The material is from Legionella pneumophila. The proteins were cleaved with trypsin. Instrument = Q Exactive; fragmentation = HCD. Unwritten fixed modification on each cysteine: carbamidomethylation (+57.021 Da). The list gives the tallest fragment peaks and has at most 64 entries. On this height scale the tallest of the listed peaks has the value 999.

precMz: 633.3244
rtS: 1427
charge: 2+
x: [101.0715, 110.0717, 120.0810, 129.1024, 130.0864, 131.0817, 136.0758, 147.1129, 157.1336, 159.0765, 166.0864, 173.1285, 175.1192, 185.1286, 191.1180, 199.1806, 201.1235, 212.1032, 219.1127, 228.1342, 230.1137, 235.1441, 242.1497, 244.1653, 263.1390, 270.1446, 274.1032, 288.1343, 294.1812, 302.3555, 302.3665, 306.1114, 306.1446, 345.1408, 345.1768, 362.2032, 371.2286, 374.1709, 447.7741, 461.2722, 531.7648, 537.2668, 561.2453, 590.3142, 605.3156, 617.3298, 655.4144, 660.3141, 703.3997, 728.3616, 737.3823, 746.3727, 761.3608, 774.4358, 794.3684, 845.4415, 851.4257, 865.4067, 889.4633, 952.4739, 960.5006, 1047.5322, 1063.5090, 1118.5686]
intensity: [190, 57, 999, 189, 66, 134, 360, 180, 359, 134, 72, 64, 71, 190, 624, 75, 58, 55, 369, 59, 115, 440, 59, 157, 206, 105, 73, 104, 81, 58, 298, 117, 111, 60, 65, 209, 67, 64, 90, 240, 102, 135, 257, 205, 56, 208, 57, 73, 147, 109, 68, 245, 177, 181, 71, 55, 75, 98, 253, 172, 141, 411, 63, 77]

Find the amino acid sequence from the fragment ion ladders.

Precursor record: m/z 633.3244 | charge 2+ | neutral mass 1264.634 Da.

For the y series, read from the C-terminus and start from water plus a proton (19.018):
y1 147.1129: +128.0951 = K
y3 362.2032: +215.0903 = a gap (could be N + T, or Q + S, in either order)
y4 461.2722: +99.0690 = V
y5 590.3142: +129.0420 = E
y6 703.3997: +113.0855 = L/I
y7 774.4358: +71.0361 = A
y8 889.4633: +115.0275 = D
y9 960.5006: +71.0373 = A
y10 1047.5322: +87.0316 = S
y11 1118.5686: +71.0364 = A
MH+ - last y ion: 147.07 = F

b ladder as read from the N-terminus, with a proton (1.007) as the base:
b2 219.1127: +218.1054 = a gap (could be A + F, in either order)
b3 306.1446: +87.0319 = S

The steps fix FASADALEV(215.0903 Da)K, where a mass stands for residues that they leave open. Each L may be isoleucine.

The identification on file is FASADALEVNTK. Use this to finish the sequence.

215.0903: NT, 215.091 by calculation
Whole peptide: calculated 1264.630 Da, measured 1264.634.

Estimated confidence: 0.99
Annotation: 147.11 = y1; 362.20 = y3; 461.27 = y4; 590.31 = y5; 703.40 = y6; 774.44 = y7; 889.46 = y8; 960.50 = y9; 1047.53 = y10; 1118.57 = y11; 219.11 = b2; 306.14 = b3; 129.10 = y1-18; 130.09 = y1-17; 345.18 = y3-17; 288.13 = b3-18; 191.12 = a2; 131.08 = int(AS-28); 157.13 = int(AL-28); 159.08 = int(AS); 185.13 = int(AL); 212.10 = int(ASA-18); 230.11 = int(ASA); 274.10 = int(SAD); 345.14 = int(ASAD); 120.08 = F immonium